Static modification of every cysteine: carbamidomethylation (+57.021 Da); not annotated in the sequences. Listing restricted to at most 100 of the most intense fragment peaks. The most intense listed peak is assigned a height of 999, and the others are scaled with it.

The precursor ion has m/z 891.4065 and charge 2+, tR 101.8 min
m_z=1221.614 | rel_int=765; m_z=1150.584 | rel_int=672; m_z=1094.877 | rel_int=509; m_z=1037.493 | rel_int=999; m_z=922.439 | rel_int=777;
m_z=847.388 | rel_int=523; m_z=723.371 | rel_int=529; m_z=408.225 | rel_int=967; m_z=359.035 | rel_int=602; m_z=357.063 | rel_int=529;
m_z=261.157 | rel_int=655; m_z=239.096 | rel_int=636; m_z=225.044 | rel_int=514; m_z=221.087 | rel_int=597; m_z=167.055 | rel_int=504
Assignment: MGDQEALDQASDIFNK
Conf.: 90%
Mods: none | Source protein: Aminopeptidase (enpep, B8JIB4) | Location: 749-764 | Peptide ends: one end was not made by the enzyme | Residues whose order the peaks leave open: M1-E5, D8-A10, S11-I13, N15-K16
Explained peaks: 261.157 -> y2 | 408.225 -> y3 | 723.371 -> y6 | 1037.493 -> y9 | 1150.584 -> y10 | 1221.614 -> y11

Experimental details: Sample origin: Danio rerio. Sample details: material: gut; genotype: wild type. The digest was prepared with trypsin. Instrument = Orbitrap Exploris 480; fragmentation = HCD.